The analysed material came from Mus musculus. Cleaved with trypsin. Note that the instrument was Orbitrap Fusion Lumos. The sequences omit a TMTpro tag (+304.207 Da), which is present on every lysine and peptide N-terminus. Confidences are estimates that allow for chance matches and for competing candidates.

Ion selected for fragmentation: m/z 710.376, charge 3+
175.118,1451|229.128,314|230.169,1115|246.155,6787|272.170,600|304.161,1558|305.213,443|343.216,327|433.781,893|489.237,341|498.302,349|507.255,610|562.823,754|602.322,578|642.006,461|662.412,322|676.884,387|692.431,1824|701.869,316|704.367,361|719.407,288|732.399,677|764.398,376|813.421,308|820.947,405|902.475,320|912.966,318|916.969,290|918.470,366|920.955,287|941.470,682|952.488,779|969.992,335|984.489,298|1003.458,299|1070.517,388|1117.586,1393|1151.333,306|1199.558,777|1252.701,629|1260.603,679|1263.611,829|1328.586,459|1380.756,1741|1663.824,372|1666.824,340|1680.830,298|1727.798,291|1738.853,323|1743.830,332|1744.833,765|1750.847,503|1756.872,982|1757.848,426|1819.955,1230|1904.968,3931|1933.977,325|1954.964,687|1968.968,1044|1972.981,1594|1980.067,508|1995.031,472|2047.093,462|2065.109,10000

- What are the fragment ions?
  175.118 → y1
229.128 → y2-NH3
246.155 → y2
305.213 → whole tag
433.781 → b2²⁺
489.237 → y4
498.302 → b3²⁺
562.823 → b4²⁺
602.322 → y5
704.367 → p-H2O³⁺
764.398 → b7²⁺
813.421 → y7-CH4SO
820.947 → b8²⁺
941.470 → y8-CH4SO
1070.517 → y9-CH4SO
1199.558 → y10-CH4SO
1252.701 → b5
1380.756 → b6
1819.955 → b10-CH4SO

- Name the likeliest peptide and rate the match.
  KEEEQQM(ox)LQDAR
Assignment confidence: high, 99%

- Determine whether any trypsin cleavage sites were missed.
  1, namely after K1.

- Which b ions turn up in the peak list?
  b2, b3, b4, b5, b6, b7 and b8.